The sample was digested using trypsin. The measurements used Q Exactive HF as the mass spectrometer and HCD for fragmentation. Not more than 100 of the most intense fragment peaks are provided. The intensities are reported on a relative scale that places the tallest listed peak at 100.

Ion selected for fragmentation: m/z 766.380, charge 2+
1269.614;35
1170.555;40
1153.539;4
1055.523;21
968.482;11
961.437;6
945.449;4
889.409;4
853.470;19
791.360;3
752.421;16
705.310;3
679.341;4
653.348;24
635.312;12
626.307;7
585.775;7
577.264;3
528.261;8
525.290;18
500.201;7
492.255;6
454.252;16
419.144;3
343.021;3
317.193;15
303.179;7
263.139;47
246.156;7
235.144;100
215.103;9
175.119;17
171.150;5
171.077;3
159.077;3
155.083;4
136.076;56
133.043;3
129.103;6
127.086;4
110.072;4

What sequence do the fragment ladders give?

At charge 2+, a precursor m/z of 766.380 gives a neutral mass of 1530.745 Da.

From the C-terminus, the y series, with water plus one proton (19.018) as its origin:
y1 175.119: +156.101 = R
y2 246.156: +71.037 = A
y3 317.193: +71.037 = A
y4 454.252: +137.059 = H
y5 525.290: +71.038 = A
y6 653.348: +128.058 = Q
y7 752.421: +99.073 = V
y8 853.470: +101.049 = T
y9 968.482: +115.012 = D
y10 1055.523: +87.041 = S
y11 1170.555: +115.032 = D
y12 1269.614: +99.059 = V
MH+ minus the last y ion: 262.14 = possibly V + Y (order not shown)

Reading, N- to C-terminus: [262.14 Da]VDSDTVQAHAAR (unresolved stretches are given as masses).

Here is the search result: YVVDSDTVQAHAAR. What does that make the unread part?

The gap of 262.14 is YV, calculated 262.132.
Total: 1530.743 Da calculated, 1530.745 Da from the precursor.

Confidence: firm, 99%
Fragment annotation:
ion	m/z
imm H	110.072
imm Y	136.076
y1	175.119
VD internal	215.103
a2	235.144
y2	246.156
b2	263.139
y3	317.193
DSDT internal	419.144
y4	454.252
y5	525.290
y10(2+)	528.261
y11-NH3(2+)	577.264
y11(2+)	585.775
y12-H2O(2+)	626.307
y12(2+)	635.312
y6	653.348
y7	752.421
y8	853.470
y9	968.482
y10	1055.523
y11	1170.555
y12	1269.614